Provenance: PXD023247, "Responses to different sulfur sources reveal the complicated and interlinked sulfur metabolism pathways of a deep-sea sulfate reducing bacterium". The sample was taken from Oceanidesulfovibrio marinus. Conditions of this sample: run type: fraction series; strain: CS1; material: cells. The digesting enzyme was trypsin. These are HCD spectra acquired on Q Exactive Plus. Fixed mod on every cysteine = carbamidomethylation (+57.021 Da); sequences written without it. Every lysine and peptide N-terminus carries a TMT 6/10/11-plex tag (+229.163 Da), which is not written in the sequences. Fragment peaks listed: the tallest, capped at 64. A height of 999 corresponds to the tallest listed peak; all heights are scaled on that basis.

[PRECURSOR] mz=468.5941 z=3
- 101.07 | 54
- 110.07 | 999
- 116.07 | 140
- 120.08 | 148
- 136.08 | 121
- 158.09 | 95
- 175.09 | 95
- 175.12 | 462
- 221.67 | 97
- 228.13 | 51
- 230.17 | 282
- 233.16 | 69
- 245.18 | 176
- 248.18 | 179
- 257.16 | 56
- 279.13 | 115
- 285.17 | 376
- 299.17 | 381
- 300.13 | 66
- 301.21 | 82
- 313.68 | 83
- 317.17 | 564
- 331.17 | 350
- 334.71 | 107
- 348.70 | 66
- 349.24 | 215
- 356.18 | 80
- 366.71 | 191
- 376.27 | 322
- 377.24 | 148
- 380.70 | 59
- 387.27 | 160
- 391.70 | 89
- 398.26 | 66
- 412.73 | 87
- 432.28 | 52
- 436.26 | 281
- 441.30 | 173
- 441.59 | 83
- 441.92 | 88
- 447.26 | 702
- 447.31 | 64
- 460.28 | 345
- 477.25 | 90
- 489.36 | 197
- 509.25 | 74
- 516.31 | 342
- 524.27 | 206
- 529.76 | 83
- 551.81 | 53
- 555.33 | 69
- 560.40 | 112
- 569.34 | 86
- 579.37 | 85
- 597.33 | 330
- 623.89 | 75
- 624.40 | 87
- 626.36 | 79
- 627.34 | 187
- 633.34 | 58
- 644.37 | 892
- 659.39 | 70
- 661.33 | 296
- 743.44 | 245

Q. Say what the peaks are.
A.
m/z 175.12: y1 +R
m/z 387.27: y3 +LV
m/z 516.31: y4 +E
m/z 644.37: y5 +Q
m/z 743.44: y6 +V
m/z 377.24: b1 +F
m/z 524.27: b2 +M[+15.9949]
m/z 661.33: b3 +H
m/z 331.17: b3(2+)
m/z 380.70: b4(2+) +V
m/z 509.25: b6(2+) +QE
m/z 158.09: y1-NH3
m/z 257.16: y2-NH3
m/z 626.36: y5-H2O
m/z 627.34: y5-NH3
m/z 313.68: y5-H2O(2+)
m/z 460.28: b2-CH4SO
m/z 597.33: b3-CH4SO
m/z 349.24: a1
m/z 633.34: a3
m/z 447.26: parent-CH4SO(3+)
m/z 228.13: internal VQ
m/z 101.07: imm. Q
m/z 110.07: imm. H
m/z 120.08: imm. F
m/z 230.17: whole tag

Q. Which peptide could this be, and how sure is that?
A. FM[+15.9949]HVQELVR
Est. probability: 99%
Other contenders: none